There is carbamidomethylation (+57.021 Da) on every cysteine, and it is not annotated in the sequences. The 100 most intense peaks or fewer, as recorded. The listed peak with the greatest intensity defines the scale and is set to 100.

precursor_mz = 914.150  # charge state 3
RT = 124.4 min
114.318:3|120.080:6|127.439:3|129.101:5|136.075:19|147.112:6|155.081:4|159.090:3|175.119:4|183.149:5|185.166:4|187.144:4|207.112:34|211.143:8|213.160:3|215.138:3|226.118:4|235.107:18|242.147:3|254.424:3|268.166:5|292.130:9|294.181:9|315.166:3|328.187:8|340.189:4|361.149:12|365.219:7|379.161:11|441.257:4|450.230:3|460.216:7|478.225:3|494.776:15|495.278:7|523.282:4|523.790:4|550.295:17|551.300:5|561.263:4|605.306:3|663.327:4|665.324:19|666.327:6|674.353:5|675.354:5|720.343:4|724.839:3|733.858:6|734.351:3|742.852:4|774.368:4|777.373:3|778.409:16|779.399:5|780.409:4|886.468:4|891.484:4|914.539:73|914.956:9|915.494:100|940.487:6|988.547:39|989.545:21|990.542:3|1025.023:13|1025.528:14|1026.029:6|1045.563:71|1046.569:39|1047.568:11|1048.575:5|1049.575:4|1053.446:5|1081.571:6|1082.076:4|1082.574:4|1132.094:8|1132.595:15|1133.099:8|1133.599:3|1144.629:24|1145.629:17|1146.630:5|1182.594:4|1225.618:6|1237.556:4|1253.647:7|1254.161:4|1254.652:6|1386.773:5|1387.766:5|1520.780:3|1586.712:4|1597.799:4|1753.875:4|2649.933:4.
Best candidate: AYGSVTIGNPLETGTLVGPLIDGQAFK with a sodium ion in place of a proton (+21.982 Da); the site is not settled
Reliability: strong
Lower-ranked matches: none
Measured neutral mass: 2739.428 Da
Peak identities:
147.112	y(1)
294.181	y(2)
365.219	y(3)
550.295	y(5)
665.324	y(6)
778.409	y(7)
891.484	y(8)
988.547	y(9)
494.776	y(9)²⁺
1045.563	y(10)
523.282	y(10)²⁺
1144.629	y(11)
1025.023	y(20)²⁺
1081.571	y(21)²⁺
1132.094	y(22)²⁺
1253.647	y(25)²⁺
235.107	b(2)
292.130	b(3)
379.161	b(4)
478.225	b(5)
129.101	y(1)-H2O
361.149	b(4)-H2O
460.216	b(5)-H2O
561.263	b(6)-H2O
674.353	b(7)-H2O
207.112	a(2)
450.230	a(5)
155.081	int(GP)
183.149	int(PL-CO)
185.166	int(LV-CO)
187.144	int(TI-CO)
211.143	int(PL)
213.160	int(LV)
215.138	int(TI)
268.166	int(GPL)
120.080	imm F
136.075	imm Y
495.278	y(9)²⁺+i
551.300	y(5)+i
666.327	y(6)+i
989.545	y(9)+i
990.542	y(9)+2i
1025.528	y(20)²⁺+i
1026.029	y(20)²⁺+2i
1046.569	y(10)+i
1047.568	y(10)+2i
1048.575	y(10)+3i
1082.076	y(21)²⁺+i
1082.574	y(21)²⁺+2i
1132.595	y(22)²⁺+i
1133.099	y(22)²⁺+2i
1133.599	y(22)²⁺+3i
1145.629	y(11)+i
1146.630	y(11)+2i

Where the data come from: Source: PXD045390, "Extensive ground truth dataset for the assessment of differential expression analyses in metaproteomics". The digestion used trypsin. Recorded with HCD fragmentation (instrument: Orbitrap Exploris 480).